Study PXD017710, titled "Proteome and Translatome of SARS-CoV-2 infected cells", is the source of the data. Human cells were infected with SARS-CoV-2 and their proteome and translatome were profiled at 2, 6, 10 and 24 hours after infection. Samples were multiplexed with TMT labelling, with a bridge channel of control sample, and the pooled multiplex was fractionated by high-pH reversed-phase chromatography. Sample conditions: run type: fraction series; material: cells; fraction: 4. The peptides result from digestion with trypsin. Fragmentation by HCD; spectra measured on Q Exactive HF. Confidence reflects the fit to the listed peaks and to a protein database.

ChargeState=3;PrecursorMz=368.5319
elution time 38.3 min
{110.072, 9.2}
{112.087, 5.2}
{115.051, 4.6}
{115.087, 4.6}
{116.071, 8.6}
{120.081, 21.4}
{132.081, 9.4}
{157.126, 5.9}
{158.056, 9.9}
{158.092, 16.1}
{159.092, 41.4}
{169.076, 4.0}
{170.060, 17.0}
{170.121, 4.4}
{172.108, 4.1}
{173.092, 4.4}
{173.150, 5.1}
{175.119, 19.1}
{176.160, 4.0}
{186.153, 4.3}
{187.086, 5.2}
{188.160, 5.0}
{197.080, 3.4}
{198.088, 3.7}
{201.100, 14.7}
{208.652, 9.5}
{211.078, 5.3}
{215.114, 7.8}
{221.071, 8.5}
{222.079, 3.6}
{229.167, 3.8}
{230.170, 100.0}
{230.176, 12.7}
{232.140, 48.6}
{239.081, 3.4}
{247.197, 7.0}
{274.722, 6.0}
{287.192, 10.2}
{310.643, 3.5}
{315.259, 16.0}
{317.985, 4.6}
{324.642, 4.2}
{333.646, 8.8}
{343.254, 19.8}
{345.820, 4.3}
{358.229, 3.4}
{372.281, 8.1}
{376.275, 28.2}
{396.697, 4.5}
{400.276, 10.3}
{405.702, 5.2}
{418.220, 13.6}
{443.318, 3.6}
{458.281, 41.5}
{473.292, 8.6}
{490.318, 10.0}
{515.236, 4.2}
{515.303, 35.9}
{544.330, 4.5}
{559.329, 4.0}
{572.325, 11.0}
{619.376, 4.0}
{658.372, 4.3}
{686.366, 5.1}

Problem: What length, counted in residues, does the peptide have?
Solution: Residues: 7.

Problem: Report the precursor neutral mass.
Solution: First m/z − 1.00728, then × 3: 1102.574 Da.

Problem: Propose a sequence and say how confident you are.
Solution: (tmt)-LDNNWGR
Est. probability: 0.98

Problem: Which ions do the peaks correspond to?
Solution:
175.119,y1 +R
232.140,y2 +G
418.220,y3 +W
343.254,b1 +(tmt)-L
458.281,b2 +D
572.325,b3 +N
686.366,b4 +N
158.092,y1-NH3
215.114,y2-NH3
201.100,y3-NH3++
515.236,y4-NH3
315.259,a1
544.330,a3
658.372,a4
112.087,Imm-R-NH3
159.092,Imm-W
230.170,intact tag

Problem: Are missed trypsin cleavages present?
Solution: Count: 0.